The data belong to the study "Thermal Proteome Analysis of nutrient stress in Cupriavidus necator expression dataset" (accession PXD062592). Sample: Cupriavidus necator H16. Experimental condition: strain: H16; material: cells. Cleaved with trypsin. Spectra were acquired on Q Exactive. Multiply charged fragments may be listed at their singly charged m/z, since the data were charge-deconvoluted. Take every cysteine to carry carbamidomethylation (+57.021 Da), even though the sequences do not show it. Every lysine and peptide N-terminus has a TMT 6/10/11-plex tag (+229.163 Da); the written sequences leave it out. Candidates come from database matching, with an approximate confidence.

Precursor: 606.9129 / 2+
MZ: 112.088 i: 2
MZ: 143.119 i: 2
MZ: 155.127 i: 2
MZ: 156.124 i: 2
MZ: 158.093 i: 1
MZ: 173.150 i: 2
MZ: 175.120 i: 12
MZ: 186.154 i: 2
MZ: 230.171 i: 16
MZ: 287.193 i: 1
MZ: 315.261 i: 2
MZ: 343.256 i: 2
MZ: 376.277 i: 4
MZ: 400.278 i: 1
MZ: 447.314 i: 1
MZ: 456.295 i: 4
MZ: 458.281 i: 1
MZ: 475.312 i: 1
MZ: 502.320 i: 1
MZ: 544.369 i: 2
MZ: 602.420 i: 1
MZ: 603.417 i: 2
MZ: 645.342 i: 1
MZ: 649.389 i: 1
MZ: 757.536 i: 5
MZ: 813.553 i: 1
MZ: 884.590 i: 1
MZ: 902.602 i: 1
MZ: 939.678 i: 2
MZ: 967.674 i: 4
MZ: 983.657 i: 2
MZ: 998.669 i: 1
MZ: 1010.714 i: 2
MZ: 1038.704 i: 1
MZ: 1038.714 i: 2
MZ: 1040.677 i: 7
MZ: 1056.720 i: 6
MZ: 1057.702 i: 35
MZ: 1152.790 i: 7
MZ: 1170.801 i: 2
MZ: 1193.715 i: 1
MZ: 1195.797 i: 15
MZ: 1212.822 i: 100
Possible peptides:
1. GLKPLAR: 90%
Theoretical neutral mass: 1211.8120 Da | Share of listed intensity explained: 58% | Bond coverage: 5 of 6 | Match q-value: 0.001 | Protein match: Beta-ketothiolase BktB (bktB, Q0KBP1) | Location: 270-276 | Taxon: Cupriavidus necator | Neutral mass: 1211.811 Da | Residues the ladder does not order: P4-L5
Assigned peaks: 112.088 imm R-NH3; 158.093 y1-NH3; 175.120 y1; 230.171 cleaved tag; 287.193 b1; 400.278 b2; 456.295 y4; 757.536 b3; 813.553 y5; 939.678 a5; 967.674 b5; 1010.714 a6; 1038.704 b6; 1212.822 parent